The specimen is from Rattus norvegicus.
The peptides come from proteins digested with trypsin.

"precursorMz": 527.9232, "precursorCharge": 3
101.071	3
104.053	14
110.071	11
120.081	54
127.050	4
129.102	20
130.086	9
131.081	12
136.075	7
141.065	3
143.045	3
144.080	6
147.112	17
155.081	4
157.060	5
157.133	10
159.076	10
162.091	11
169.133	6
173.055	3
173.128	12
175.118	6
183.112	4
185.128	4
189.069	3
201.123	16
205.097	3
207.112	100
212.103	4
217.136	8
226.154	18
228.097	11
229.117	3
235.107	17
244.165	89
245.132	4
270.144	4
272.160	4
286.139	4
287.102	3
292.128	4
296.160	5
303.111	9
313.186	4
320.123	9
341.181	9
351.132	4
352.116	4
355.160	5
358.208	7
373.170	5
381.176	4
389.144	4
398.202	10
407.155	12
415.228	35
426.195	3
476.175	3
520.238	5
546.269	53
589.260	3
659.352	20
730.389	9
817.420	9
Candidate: SFGDLSSASAIMGNPK
Reliability: 99%
Formula: C67H108N18O24S
Calculated monoisotopic mass: 1580.7505 Da
Precursor mass error: -1.7 ppm
Bonds covered: 12 of 15
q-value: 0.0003
Precursor neutral mass: 1580.748 Da
Specificity: one end was not made by the enzyme
Identified fragments:
101.071	3 [none]
104.053	14 [imm. M]
110.071	11 [none]
120.081	54 [imm. F]
127.050	4 [none]
129.102	20 [y1-H2O]
130.086	9 [y1-NH3]
131.081	12 [internal-SA-CO]
136.075	7 [none]
141.065	3 [internal-SA-H2O]
143.045	3 [none]
144.080	6 [none]
147.112	17 [y1]
155.081	4 [none]
157.060	5 [none]
157.133	10 [internal-AI-CO]
159.076	10 [internal-SA]
162.091	11 [none]
169.133	6 [none]
173.055	3 [internal-GD]
173.128	12 [internal-LS-CO]
175.118	6 [none]
183.112	4 [internal-LS-H2O]
185.128	4 [internal-AI]
189.069	3 [internal-MG]
201.123	16 [internal-LS]
205.097	3 [internal-FG]
207.112	100 [a2]
212.103	4 [internal-NP]
217.136	8 [internal-IM-CO]
226.154	18 [y2-H2O]
228.097	11 [none]
229.117	3 [internal-DL]
235.107	17 [b2]
244.165	89 [y2]
245.132	4 [internal-IM]
270.144	4 [none]
272.160	4 [internal-SAI]
286.139	4 [internal-GDL]
287.102	3 [none]
292.128	4 [b3]
296.160	5 [none]
303.111	9 [internal-MGN]
313.186	4 [none]
320.123	9 [internal-FGD]
341.181	9 [y3-NH3]
351.132	4 [none]
352.116	4 [none]
355.160	5 [none]
358.208	7 [y3]
373.170	5 [internal-GDLS]
381.176	4 [none]
389.144	4 [b4-H2O]
398.202	10 [y4-NH3]
407.155	12 [b4]
415.228	35 [y4]
426.195	3 [none]
476.175	3 [none]
520.238	5 [b5]
546.269	53 [y5]
589.260	3 [b6-H2O]
659.352	20 [y6]
730.389	9 [y7]
817.420	9 [y8]